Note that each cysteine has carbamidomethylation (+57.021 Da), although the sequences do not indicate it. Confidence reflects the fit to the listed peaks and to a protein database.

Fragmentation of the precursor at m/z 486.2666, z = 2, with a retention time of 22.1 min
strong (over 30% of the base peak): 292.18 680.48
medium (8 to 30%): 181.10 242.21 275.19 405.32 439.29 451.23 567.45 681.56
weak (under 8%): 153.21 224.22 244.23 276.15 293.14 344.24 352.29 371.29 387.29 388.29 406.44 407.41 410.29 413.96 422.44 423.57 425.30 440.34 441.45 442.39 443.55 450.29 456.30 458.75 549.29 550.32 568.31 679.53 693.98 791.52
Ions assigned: 153.21 (y1), 224.22 (y2), 352.29 (y3), 439.29 (y4), 567.45 (y5), 680.48 (y6), 292.18 (b2), 405.32 (b3), 549.29 (y5-H2O), 275.19 (b2-NH3), 387.29 (b3-H2O), 388.29 (b3-NH3), 406.44 (b3 13C), 440.34 (y4 13C), 568.31 (y5 13C), 681.56 (y6 13C)
Sequences that fit:
* YQLQSQAK[+6.0201] (near certain)
Mods: a heavy SILAC label on K8; Chemical formula: C36[13C]6H68N12O14; Theoretical neutral mass: 970.5179 Da; Precursor error: +0.7 ppm; Share of listed intensity explained: 72%; Bond coverage: 6 of 7; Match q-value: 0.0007; Protein match: Carbamoyl phosphate synthase arginine-specific small chain (CPA1, P07258); Protein positions: 373-380; Observed mass: 970.519 Da; Residues whose order the peaks leave open: Y1-Q2

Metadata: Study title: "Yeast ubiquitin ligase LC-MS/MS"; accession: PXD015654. This sample is of Saccharomyces cerevisiae origin. The study screens for substrates of the yeast ubiquitin ligase Hrt3 (F-box subunit of the SCF complex) by combining SILAC quantitative proteomics with Hrt3 overexpression and knockout. Light- and heavy-labelled cultures are mixed, and ubiquitin conjugates or total lysates are separated by SDS-PAGE into gel slices for LC-MS/MS. Conditions of this sample: material: cells; medium: synthetic complete medium (SILAC light/heavy); time: early logarithmic phase. Enzymatic digestion was performed using trypsin. Instrument: LTQ Orbitrap Velos; fragmentation: CID. MS2 resolution: low (0.5 m/z tolerance).